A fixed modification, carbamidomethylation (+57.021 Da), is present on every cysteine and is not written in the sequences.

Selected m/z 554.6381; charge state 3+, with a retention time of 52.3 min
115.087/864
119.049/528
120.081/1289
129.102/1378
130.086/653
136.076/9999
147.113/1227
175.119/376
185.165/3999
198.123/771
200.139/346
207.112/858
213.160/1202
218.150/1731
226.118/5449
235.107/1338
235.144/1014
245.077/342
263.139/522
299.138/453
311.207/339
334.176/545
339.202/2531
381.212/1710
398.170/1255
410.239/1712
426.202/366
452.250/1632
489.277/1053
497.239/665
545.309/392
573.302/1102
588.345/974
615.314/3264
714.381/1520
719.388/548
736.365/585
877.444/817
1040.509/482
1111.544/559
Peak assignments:
- y1 +K, 147.113
- y2 +A, 218.150
- y3 +Y, 381.212
- y4 +A, 452.250
- y5 +Y, 615.314
- y6 +V, 714.381
- y7 +Y, 877.444
- y8 +Y, 1040.509
- y9 +A, 1111.544
- b2 +LV, 213.160
- y1-H2O, 129.102
- y1-NH3, 130.086
- y2-H2O, 200.139
- a2, 185.165
- internal PQ-CO, 198.123
- internal AY-CO, 207.112
- internal PQ, 226.118
- internal AY, 235.107
- internal YV-CO, 235.144
- internal YV, 263.139
- internal VYA, 334.176
- internal PQI, 339.202
- internal AYY, 398.170
- internal PQIA, 410.239
- internal YYV, 426.202
- internal AYYV, 497.239
- internal PQIAY, 573.302
- internal PQIAYY, 736.365
- imm Y, 136.076
Suggested sequence: LVPQIAYYVYAYAK - 99%
PTMs: none
Calculated monoisotopic mass: 1660.8865 Da
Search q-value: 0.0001
Precursor neutral mass: 1660.892 Da
Stretches of unproven order: L1-V2, P3-I5

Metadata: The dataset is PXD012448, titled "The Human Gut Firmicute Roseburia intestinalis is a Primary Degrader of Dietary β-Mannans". Taxon: Roseburia intestinalis L1-82. Recorded for this sample: strain: L1-82; genome: PRJNA30005; medium: YCFA with 0.5% glucose; time: mid-exponential phase. Cleavage enzyme: trypsin. Measured on Q Exactive (HCD).